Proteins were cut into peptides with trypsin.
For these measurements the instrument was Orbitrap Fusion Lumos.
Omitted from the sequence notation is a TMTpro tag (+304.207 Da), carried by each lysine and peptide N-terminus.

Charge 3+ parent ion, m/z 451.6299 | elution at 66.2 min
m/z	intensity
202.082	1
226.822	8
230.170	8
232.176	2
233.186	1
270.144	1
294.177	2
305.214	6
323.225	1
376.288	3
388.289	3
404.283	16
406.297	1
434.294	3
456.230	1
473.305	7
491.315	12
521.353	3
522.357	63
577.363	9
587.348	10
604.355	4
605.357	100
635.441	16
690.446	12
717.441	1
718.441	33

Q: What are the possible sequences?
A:
1. VSNILAK: 98%

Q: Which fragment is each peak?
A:
- 202.08: internal-SN
- 305.21: cleaved tag
- 376.29: a1
- 404.28: b1
- 434.29: y1-NH3
- 473.31: b2-H2O
- 491.32: b2
- 522.36: y2
- 577.36: a3
- 587.35: b3-H2O
- 605.36: b3
- 635.44: y3
- 690.45: a4
- 718.44: b4

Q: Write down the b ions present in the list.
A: b1, b2, b3 and b4.

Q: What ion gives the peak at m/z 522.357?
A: The peak at m/z 522.357 is y2: the last 2 residues (AK), charge 1+.

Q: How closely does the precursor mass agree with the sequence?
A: The error is -0.4 ppm, given a calculated m/z of 451.6301.

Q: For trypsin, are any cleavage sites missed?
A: No missed cleavages.